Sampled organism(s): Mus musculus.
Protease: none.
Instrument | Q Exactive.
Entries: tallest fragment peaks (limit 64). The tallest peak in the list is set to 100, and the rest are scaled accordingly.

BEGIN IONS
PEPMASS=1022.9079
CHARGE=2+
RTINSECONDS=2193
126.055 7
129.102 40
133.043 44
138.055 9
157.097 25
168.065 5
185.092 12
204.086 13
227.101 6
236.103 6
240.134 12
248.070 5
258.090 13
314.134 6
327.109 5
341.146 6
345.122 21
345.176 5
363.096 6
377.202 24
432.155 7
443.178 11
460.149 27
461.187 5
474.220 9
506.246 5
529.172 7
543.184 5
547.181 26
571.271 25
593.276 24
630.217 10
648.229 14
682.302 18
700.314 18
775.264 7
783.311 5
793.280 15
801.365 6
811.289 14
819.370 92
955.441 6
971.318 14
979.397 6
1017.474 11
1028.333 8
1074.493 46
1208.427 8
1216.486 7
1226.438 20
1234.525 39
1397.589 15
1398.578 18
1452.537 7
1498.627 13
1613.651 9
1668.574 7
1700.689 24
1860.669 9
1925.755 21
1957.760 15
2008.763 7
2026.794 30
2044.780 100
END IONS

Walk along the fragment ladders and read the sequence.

The precursor at m/z 1022.9079, charge 2+, has a neutral mass of 2043.801 Da.

y-ion ladder, read starting at the C-terminus, from H2O plus a proton (19.018):
y 377.202: +358.184 = an unread stretch
y 506.246: +129.044 = E
y 593.276: +87.030 = S
y 819.370: +226.094 = a gap, perhaps E + P
y 1017.474: +198.104 = a gap, perhaps P + T
y 1074.493: +57.019 = G
y 1234.525: +160.032 = C(+57.02)
y 1397.589: +163.064 = Y
y 1498.627: +101.038 = T
y 1613.651: +115.024 = D
y 1700.689: +87.038 = S
y 1957.760: +257.071 = a gap, perhaps C(+57.02) + P
Gap from the last y ion to MH+: 87.05 = S

Take a proton (1.007) as the start and read the b series from the N-terminus:
b2 185.092: +184.085 = a gap, perhaps P + S
b3 345.122: +160.030 = C(+57.02)
b4 432.155: +87.033 = S
b5 547.181: +115.026 = D
b6 648.229: +101.048 = T
b7 811.289: +163.060 = Y
b8 971.318: +160.029 = C(+57.02)
b9 1028.333: +57.015 = G
b11 1226.438: +198.105 = a gap, perhaps P + T
b13 1452.537: +226.099 = a gap, perhaps E + P
b 1925.755: +473.218 = an unread stretch
From the last b ion up to MH+ less water: 101.04 = T

Between the cleavages of b 185.092 and y 1957.760, by the precursor mass: 97.04 = P
Between the cleavages of b 1925.755 and y 377.202, by the precursor mass: 257.14 = a gap, perhaps E + K, or R + T

That gives SPC[Carbamidomethyl]SDTYC[Carbamidomethyl]G(198.105 Da)(226.099 Da)SE(257.14 Da)T; these steps do not settle the rest.

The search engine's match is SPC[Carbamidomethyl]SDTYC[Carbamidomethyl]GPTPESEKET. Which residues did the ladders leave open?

Gap 198.105 -> PT (198.100)
Gap 226.099 -> PE (226.095)
Gap 257.14 -> KE (257.138)
Total: 2043.804 Da calculated, 2043.801 Da from the precursor.

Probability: 99%
What each peak is: 377.202 y(3) | 506.246 y(4) | 593.276 y(5) | 819.370 y(7) | 1017.474 y(9) | 1074.493 y(10) | 1234.525 y(11) | 1397.589 y(12) | 1498.627 y(13) | 1613.651 y(14) | 1700.689 y(15) | 1957.760 y(17) | 979.397 y(17)²⁺ | 185.092 b(2) | 345.122 b(3) | 432.155 b(4) | 547.181 b(5) | 648.229 b(6) | 811.289 b(7) | 971.318 b(8) | 1028.333 b(9) | 1226.438 b(11) | 1452.537 b(13) | 1925.755 b(17) | 801.365 y(7)-H2O | 327.109 b(3)-H2O | 529.172 b(5)-H2O | 630.217 b(6)-H2O | 793.280 b(7)-H2O | 1208.427 b(11)-H2O | 157.097 a(2) | 227.101 int. PE | 248.070 int. C[Carbamidomethyl]S | 258.090 int. PC[Carbamidomethyl] | 314.134 int. PES | 345.176 int. SEK | 363.096 int. C[Carbamidomethyl]SD | 443.178 int. PESE | 460.149 int. PC[Carbamidomethyl]SD | 474.220 int. ESEK | 571.271 int. PESEK | 700.314 int. PESEKE | 133.043 imm. C(cam)